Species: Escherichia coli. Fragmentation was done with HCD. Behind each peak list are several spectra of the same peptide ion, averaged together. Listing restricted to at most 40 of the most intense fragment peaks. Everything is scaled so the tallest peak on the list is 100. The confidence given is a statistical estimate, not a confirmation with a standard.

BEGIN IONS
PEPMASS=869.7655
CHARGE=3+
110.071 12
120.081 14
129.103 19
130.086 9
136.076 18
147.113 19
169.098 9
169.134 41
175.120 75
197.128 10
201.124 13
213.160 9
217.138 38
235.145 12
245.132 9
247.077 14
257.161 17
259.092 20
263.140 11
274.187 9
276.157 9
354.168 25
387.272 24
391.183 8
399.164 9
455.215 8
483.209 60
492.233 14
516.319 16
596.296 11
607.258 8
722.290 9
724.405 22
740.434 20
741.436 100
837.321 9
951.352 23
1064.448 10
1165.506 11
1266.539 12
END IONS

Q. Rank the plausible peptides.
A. ASS[Acetyl]LRALKLMDLTTLNDDDTDEK, 99%

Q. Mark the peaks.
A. [(129.10, "y1-18"), (130.09, "y1-17"), (147.11, "y1"), (276.16, "y2"), (391.18, "y3"), (492.23, "y4"), (607.26, "y5"), (722.29, "y6"), (724.41, "b7-17"), (741.44, "b7"), (837.32, "y7"), (951.35, "y8"), (1064.45, "y9"), (1165.51, "y10"), (1266.54, "y11")]

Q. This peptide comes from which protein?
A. Deoxyribose-phosphate aldolase (deoC, P0A6L0), residues 6 to 28.

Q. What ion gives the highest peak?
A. That peak, m/z 741.436, is b7: the first 7 residues (ASSLRAL), charge 1+.

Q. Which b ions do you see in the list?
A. b7.

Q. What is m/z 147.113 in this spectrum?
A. The m/z 147.113 peak is y1, meaning the last residue (K), charge 1+.